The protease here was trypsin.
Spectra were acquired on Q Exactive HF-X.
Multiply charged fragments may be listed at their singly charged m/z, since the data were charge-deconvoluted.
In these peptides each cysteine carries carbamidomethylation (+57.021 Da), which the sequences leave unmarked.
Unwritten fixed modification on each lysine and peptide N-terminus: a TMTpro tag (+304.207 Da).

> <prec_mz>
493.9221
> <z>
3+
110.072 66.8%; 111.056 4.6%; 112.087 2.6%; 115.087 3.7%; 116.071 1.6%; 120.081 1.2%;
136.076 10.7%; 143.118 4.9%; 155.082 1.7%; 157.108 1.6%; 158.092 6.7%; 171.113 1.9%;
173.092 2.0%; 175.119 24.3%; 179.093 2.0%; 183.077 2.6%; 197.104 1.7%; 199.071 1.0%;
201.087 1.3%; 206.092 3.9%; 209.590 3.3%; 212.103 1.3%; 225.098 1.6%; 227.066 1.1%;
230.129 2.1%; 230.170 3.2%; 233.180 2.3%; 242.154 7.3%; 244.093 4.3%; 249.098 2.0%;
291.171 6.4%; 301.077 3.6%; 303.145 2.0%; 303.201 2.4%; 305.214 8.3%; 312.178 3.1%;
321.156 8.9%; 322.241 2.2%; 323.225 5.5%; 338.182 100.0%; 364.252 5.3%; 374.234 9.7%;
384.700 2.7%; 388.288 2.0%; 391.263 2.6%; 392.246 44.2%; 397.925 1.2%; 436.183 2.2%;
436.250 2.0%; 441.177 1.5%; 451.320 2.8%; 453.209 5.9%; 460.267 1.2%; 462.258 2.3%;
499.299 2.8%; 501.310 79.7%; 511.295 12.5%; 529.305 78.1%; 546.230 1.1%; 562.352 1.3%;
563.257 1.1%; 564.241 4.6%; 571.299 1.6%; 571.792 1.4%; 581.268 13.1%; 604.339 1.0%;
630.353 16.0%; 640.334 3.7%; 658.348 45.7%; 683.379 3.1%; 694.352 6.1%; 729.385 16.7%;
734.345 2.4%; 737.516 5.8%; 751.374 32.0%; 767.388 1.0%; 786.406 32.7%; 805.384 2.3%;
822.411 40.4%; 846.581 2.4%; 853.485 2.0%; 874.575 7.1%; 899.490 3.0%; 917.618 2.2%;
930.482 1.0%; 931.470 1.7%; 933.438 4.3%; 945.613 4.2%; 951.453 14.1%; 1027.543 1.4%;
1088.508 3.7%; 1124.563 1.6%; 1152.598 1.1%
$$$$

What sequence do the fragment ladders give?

Neutral precursor mass: 1478.744 Da, from m/z 493.9221 at charge 3+.

We read the y series from the C-terminus, starting from water plus a proton (19.018):
y1 175.119: +156.101 = R
y2 338.182: +163.063 = Y
y3 453.209: +115.027 = D
y4 581.268: +128.059 = Q
y5 694.352: +113.084 = L/I
y6 751.374: +57.022 = G
y7 822.411: +71.037 = A
y8 951.453: +129.042 = E
y9 1088.508: +137.055 = H
Beyond the last y ion, up to the whole peptide (MH+): 391.24 = S with the terminal +304.21

The b series is read from the N-terminus and starts from a proton (1.007):
b1 392.246: +391.239 = S with the terminal +304.21
b2 529.305: +137.059 = H
b3 658.348: +129.043 = E
b4 729.385: +71.037 = A
b5 786.406: +57.021 = G
b6 899.490: +113.084 = L/I
b7 1027.543: +128.053 = Q
MH+ minus water minus the last b ion: 434.20 = a gap (residues unknown)

With a calculated mass of 1478.744 Da, SHEAGLQDYR is the matched peptide. The mass differences alone cannot distinguish L from I.

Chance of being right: 0.99
Ions assigned: 110.07 [imm. H], 112.09 [imm. R-NH3], 136.08 [imm. Y], 143.12 [int(GL-CO)], 157.11 [y1-H2O], 158.09 [y1-NH3], 171.11 [int(GL)], 173.09 [int(EA-CO)], 175.12 [y1], 183.08 [int(EA-H2O)], 201.09 [int(EA)], 242.15 [int(LQ)], 244.09 [int(QD)], 305.21 [intact tag], 321.16 [y2-NH3], 338.18 [y2], 364.25 [a1], 384.70 [b5-H2O(2+)], 392.25 [b1], 436.18 [y3-NH3], 453.21 [y3], 501.31 [a2], 511.30 [b2-H2O], 529.31 [b2], 563.26 [y4-H2O], 564.24 [y4-NH3], 571.79 [b8(2+)], 581.27 [y4], 630.35 [a3], 640.33 [b3-H2O], 658.35 [b3], 694.35 [y5], 729.39 [b4], 734.35 [y6-NH3], 751.37 [y6], 786.41 [b5], 805.38 [y7-NH3], 822.41 [y7], 899.49 [b6], 933.44 [y8-H2O], 951.45 [y8], 1027.54 [b7], 1088.51 [y9], 1124.56 [b8-H2O]